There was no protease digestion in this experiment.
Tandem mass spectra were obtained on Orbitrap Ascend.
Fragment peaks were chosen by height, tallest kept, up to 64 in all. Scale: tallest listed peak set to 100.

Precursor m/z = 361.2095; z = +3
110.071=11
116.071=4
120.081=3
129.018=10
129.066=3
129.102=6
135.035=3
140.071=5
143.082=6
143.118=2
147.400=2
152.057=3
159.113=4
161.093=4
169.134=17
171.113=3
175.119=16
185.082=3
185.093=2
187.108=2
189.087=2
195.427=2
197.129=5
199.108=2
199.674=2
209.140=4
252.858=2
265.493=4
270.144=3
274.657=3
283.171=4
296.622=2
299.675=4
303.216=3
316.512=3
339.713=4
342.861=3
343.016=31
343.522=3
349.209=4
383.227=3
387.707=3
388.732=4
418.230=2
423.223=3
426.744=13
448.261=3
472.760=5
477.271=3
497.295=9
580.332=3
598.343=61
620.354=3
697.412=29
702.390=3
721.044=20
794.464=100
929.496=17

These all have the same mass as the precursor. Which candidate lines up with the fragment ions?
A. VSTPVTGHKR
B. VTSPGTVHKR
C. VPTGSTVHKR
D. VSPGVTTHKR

The answer is VSTPVTGHKR, option A.

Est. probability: 99%
Matched peaks: 110.071 = imm(H) | 159.113 = a2 | 161.093 = ST-28 internal | 169.134 = PV-28 internal | 171.113 = TP-28 internal | 175.119 = y1 | 187.108 = b2 | 189.087 = ST internal | 197.129 = PV internal | 199.108 = TP internal | 265.493 = y7^3+ | 270.144 = b3-18 | 299.675 = y5^2+ | 303.216 = y2 | 349.209 = y6^2+ | 388.732 = y7-18^2+ | 448.261 = y8^2+ | 497.295 = y4 | 580.332 = y5-18 | 598.343 = y5 | 620.354 = PVTGHK internal | 697.412 = y6 | 794.464 = y7